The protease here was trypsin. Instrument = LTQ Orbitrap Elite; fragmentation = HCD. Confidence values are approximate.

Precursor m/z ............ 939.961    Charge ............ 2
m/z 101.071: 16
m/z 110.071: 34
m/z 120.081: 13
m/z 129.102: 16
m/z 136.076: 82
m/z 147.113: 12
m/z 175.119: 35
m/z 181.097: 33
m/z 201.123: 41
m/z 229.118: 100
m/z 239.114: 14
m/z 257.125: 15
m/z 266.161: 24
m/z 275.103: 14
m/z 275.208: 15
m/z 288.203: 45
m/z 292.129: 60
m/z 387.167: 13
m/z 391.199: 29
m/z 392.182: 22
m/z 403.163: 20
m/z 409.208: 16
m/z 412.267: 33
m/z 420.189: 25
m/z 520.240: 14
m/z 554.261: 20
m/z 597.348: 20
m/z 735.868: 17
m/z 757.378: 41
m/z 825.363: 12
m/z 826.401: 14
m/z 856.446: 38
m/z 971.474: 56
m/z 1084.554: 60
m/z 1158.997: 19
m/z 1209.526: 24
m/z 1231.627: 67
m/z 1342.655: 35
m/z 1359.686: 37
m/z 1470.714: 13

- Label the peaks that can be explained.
  229.118 b_2 | 136.076 imm. Y | 1231.627 y_10 | 292.129 YQ internal | 1084.554 y_9 | 971.474 y_8 | 201.123 a_2 | 757.378 y_6 | 856.446 y_7 | 1359.686 y_11 | 1342.655 y_11-NH3 | 110.071 imm. H | 412.267 y_3 | 420.189 YQQ internal | 266.161 HK internal | 392.182 b_3 | 597.348 y_5 | 735.868 y_12-NH3 2+ | 101.071 imm. Q | 129.102 y_1-H2O | 257.125 QQ internal | 275.208 y_2 | 520.240 b_4 | 120.081 imm. F | 1470.714 y_12-NH3 | 147.113 y_1

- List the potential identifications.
  VEYQQFLDVC(+57.02)GQHKK [99%]

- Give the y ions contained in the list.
  y1, y2, y3, y5, y6, y7, y8, y9, y10 and y11.